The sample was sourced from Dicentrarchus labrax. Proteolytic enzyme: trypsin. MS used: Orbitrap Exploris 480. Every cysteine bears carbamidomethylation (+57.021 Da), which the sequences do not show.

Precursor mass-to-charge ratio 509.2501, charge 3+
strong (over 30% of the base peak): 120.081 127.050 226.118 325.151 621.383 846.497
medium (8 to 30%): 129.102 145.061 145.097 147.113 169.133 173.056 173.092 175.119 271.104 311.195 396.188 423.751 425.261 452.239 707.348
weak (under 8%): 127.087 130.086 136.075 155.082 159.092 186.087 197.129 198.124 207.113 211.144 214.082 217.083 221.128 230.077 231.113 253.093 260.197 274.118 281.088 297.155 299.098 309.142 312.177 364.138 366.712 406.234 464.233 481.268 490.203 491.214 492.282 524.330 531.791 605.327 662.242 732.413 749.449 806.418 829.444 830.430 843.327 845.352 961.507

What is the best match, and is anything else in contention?
GDGSFTDPQPVLHR
Est. probability: 0.99
Alternatives: none in contention

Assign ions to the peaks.
120.081 imm F; 145.061 a2; 169.133 int(PV-CO); 173.056 b2; 175.119 y1; 197.129 int(PV); 198.124 int(PQ-CO); 217.083 int(TD); 226.118 int(PQ); 230.077 b3; 299.098 b4-H2O; 311.195 y5²⁺; 312.177 y2; 366.712 y6-NH3²⁺; 423.751 y7²⁺; 425.261 y3; 481.268 y8²⁺; 524.330 y4; 531.791 y9²⁺; 605.327 y10²⁺; 621.383 y5; 662.242 b7-H2O; 732.413 y6-NH3; 749.449 y6; 846.497 y7

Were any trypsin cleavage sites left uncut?
No missed sites.